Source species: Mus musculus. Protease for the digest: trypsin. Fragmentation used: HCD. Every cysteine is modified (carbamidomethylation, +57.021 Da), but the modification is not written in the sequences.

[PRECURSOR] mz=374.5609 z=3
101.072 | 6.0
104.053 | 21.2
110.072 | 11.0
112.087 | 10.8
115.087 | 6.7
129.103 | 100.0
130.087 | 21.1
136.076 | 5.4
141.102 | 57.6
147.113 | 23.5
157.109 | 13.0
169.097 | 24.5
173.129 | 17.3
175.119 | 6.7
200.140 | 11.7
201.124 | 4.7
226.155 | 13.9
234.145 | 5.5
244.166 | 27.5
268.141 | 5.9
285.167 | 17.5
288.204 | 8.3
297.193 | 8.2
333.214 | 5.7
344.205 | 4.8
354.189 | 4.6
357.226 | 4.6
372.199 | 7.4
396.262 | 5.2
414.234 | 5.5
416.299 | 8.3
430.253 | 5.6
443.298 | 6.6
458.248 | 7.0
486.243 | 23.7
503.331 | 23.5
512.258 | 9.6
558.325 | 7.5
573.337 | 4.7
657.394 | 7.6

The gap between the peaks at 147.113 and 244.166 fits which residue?
Observed difference: 97.053. Matching residue: proline (P). Residue mass: 97.053.

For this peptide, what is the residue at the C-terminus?
K = lysine.

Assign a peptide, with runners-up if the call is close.
PAPAKVDAKPK (99%)

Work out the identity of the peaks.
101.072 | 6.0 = unassigned
104.053 | 21.2 = unassigned
110.072 | 11.0 = unassigned
112.087 | 10.8 = unassigned
115.087 | 6.7 = unassigned
129.103 | 100.0 = y1-H2O+
130.087 | 21.1 = y1-NH3+
136.076 | 5.4 = unassigned
141.102 | 57.6 = a2+
147.113 | 23.5 = y1+
157.109 | 13.0 = unassigned
169.097 | 24.5 = b2+
173.129 | 17.3 = unassigned
175.119 | 6.7 = unassigned
200.140 | 11.7 = unassigned
201.124 | 4.7 = unassigned
226.155 | 13.9 = y2-H2O+
234.145 | 5.5 = unassigned
244.166 | 27.5 = y2+
268.141 | 5.9 = unassigned
285.167 | 17.5 = unassigned
288.204 | 8.3 = unassigned
297.193 | 8.2 = PAK internal
333.214 | 5.7 = unassigned
344.205 | 4.8 = unassigned
354.189 | 4.6 = unassigned
357.226 | 4.6 = unassigned
372.199 | 7.4 = unassigned
396.262 | 5.2 = PAKV internal
414.234 | 5.5 = AKVD internal
416.299 | 8.3 = unassigned
430.253 | 5.6 = unassigned
443.298 | 6.6 = y4+
458.248 | 7.0 = unassigned
486.243 | 23.7 = unassigned
503.331 | 23.5 = unassigned
512.258 | 9.6 = unassigned
558.325 | 7.5 = y5+
573.337 | 4.7 = unassigned
657.394 | 7.6 = y6+

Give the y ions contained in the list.
y1, y2, y4, y5 and y6.

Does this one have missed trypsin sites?
n = 1; after K5.